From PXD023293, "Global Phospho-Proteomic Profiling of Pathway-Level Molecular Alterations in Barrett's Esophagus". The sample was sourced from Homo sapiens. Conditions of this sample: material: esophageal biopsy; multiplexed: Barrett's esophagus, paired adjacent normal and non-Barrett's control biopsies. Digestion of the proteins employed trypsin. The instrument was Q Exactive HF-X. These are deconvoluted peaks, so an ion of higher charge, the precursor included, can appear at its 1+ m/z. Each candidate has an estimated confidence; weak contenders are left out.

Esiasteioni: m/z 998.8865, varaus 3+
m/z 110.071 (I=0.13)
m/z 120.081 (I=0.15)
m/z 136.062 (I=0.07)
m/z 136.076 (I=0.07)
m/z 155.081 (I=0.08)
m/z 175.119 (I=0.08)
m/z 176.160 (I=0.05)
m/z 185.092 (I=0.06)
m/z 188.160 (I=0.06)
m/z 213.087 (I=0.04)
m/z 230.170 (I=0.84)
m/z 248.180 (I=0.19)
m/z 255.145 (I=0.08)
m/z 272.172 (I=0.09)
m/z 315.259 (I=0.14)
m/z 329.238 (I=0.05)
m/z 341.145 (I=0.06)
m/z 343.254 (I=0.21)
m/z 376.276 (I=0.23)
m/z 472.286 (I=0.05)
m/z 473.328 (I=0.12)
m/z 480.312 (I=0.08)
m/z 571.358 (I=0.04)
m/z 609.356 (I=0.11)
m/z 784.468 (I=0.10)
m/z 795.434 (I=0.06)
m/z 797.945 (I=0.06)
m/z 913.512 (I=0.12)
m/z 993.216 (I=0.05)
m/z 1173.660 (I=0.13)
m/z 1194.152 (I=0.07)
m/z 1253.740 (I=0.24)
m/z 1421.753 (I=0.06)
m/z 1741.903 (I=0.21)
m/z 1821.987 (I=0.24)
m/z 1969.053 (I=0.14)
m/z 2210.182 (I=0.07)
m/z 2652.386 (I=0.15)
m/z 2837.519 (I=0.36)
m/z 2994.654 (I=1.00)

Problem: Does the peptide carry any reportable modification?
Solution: Yes, it is modified: a TMT 6/10/11-plex tag on the N-terminus and a TMT 6/10/11-plex tag on K6.

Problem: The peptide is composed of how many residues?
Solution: It contains 21 residues.

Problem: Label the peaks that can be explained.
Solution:
y1 +R	175.119
y2 +P	272.172
y4 +SL	472.286
y5 +V	571.358
y7 +VN	784.468
y8 +E	913.512
y10 +FI	1173.660
y15	1741.903
y20	2652.386
b1 +(+229.16)-L	343.254
b2 +H	480.312
b3 +E	609.356
b4 +W	795.434
b6 +TK(+229.16)	1253.740
b11	1821.987
b12 +F	1969.053
y2-NH3	255.145
a1	315.259
precursor-NH3 3+	993.216
precursor	2994.654
int(PEN)	341.145
immonium H	110.071
immonium F	120.081
tag ion	230.170

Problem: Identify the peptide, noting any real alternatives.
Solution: (+229.16)-LHEWTK(+229.16)PENLDFIEVNVSLPR, probability 99%

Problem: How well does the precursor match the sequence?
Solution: Compared with the calculated m/z (998.8866), the error amounts to -0.1 ppm.

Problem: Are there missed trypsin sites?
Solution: It has none.

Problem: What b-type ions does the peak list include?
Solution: b1, b2, b3, b4, b6, b11 and b12.